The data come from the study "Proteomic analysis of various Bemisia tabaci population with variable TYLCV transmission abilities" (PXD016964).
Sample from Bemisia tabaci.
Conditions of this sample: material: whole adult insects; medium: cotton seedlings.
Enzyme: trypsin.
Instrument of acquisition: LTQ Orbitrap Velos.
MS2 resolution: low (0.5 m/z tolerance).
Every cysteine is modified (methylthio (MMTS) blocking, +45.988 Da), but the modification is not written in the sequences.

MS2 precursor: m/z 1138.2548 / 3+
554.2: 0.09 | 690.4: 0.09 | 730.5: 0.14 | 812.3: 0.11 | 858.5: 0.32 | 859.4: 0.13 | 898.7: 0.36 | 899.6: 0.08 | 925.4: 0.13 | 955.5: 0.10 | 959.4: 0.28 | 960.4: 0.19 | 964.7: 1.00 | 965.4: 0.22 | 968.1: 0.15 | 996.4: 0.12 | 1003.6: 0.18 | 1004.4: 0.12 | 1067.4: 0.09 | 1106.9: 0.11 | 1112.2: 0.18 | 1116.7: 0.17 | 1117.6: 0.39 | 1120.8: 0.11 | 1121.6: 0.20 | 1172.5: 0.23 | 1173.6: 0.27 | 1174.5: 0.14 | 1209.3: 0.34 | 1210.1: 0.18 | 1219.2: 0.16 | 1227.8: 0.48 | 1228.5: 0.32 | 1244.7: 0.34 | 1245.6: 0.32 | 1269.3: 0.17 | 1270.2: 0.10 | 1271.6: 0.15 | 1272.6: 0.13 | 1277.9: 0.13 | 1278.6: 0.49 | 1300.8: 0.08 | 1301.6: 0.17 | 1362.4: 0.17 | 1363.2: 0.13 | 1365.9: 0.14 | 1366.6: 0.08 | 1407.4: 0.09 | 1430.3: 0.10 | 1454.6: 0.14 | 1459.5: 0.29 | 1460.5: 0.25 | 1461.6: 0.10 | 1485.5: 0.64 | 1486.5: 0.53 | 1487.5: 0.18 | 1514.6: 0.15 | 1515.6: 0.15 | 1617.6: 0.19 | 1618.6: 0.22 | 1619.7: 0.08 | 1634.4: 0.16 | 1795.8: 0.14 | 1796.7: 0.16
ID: ASPYFNHLSAISESIPALGWVNVTPAPSPYVK
How sure: 0.90
Elemental formula: C160H238N38O45; Error: -2.3 ppm; Explained intensity: 32%; Backbone bonds with an ion: 10 of 31; Protein: Adenylyl cyclase-associated protein (BEMITA_LOCUS1796, A0A9P0A2S8); Protein positions: 84-115
Assigned peaks:
690.4 → y6
858.5 → y8
859.4 → y8+i
898.7 → y17^2
955.5 → y18^2
959.4 → y9
960.4 → y9+i
1106.9 → y21^2
1120.8 → b21^2
1172.5 → y11
1227.8 → b23^2
1271.6 → y12
1272.6 → y12+i
1278.6 → b24^2
1362.4 → b26^2
1454.6 → b28^2
1514.6 → y14
1515.6 → y14+i
1617.6 → b15
1795.8 → y17
1796.7 → y17+i